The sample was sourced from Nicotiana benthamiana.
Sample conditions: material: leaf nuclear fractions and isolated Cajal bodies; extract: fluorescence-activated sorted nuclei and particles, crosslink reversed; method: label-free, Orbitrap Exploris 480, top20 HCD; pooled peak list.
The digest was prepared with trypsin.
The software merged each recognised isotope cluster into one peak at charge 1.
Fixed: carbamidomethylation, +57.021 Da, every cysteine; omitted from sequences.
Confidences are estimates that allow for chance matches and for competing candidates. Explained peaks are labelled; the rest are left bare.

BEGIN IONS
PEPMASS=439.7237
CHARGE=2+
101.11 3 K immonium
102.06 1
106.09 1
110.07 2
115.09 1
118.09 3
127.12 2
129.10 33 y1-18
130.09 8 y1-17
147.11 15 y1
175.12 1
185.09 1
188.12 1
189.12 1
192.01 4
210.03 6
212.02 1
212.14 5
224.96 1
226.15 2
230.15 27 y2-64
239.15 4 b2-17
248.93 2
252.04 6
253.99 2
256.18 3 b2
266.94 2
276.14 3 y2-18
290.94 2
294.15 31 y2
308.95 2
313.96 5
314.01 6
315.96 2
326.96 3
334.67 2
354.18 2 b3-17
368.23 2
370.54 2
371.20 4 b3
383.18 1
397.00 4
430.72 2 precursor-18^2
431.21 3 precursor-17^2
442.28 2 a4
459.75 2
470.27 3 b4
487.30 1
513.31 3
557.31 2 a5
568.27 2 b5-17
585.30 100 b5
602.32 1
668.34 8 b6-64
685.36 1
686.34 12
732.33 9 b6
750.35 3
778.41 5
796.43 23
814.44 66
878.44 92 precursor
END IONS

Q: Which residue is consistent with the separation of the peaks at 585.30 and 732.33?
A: The difference is 147.03, which corresponds to methionine (M) with oxidation, residue mass 147.04.

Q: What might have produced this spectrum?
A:
1. VRDVDM[Oxidation]K (0.95)

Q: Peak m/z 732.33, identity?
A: The identity of the m/z 732.33 peak is b6: the first 6 residues (VRDVDM), charge 1+.

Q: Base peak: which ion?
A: The ion b5 accounts for m/z 585.30: the first 5 residues (VRDVD), charge 1+.

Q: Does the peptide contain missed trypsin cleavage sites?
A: 1, namely after R2.

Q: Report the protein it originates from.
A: Serine/arginine-rich splicing factor RS2Z33-like isoform X1 (LOC104216605, A0A1U7VJA2, Nicotiana sylvestris), residues 38 to 44; the same sequence is also encoded elsewhere (other genes: 4).